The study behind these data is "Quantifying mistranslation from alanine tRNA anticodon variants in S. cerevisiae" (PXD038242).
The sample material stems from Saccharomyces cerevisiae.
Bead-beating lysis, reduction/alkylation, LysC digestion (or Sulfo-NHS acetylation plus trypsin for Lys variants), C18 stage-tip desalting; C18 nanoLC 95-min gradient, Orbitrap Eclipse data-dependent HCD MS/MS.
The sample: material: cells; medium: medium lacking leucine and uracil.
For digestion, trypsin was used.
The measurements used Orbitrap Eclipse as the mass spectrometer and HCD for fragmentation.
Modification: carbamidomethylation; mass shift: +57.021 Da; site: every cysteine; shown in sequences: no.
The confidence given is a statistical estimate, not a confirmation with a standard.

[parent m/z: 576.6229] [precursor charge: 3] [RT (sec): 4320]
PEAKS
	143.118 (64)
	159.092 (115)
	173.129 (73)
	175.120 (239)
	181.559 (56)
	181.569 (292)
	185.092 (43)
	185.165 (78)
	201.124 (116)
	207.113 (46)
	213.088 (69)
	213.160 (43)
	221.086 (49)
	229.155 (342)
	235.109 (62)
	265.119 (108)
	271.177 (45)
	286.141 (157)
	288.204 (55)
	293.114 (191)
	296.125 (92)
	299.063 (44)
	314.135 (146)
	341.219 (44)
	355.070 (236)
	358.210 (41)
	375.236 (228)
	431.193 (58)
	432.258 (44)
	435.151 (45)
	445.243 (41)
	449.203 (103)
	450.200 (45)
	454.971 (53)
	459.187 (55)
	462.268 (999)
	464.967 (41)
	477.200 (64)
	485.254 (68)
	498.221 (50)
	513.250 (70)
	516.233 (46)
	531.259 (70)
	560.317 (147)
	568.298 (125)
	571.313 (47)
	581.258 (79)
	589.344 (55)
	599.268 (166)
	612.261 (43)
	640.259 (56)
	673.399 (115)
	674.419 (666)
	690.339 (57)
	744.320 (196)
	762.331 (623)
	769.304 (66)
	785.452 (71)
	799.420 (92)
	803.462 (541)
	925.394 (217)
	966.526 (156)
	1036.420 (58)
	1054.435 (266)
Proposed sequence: (ac)-KDPDTYYEVISSIR
How sure: 80%
Could also be: K(ac)DPDTYYEVISSIR [20%]
The doubt is over which residue is modified.
From protein: Membrane-anchored lipid-binding protein LAM5 (LAM5, P43560)
Measured neutral mass: 1726.847 Da
Peaks accounted for (top candidate):
- y1+, 175.120
- y2+, 288.204
- y3+, 375.236
- y4+, 462.268
- y6+, 674.419
- y7+, 803.462
- y8+, 966.526
- b2+, 286.141
- b4+, 498.221
- b5+, 599.268
- b6+, 762.331
- b7+, 925.394
- b8+, 1054.435
- y2-NH3+, 271.177
- y3-NH3+, 358.210
- y4-NH3+, 445.243
- y7-H2O+, 785.452
- b5-H2O+, 581.258
- b6-H2O+, 744.320
- b8-H2O+, 1036.420
- a1+, 143.118
- internal-IS-CO, 173.129
- internal-DP-CO, 185.092
- internal-VI-CO, 185.165
- internal-IS, 201.124
- internal-DP, 213.088
- internal-VI, 213.160
- internal-TY, 265.119
- internal-YE, 293.114
- internal-PDT-H2O, 296.125
- internal-PDT, 314.135
- internal-PDTY, 477.200
- internal-PDTYY, 640.259
- internal-PDTYYE, 769.304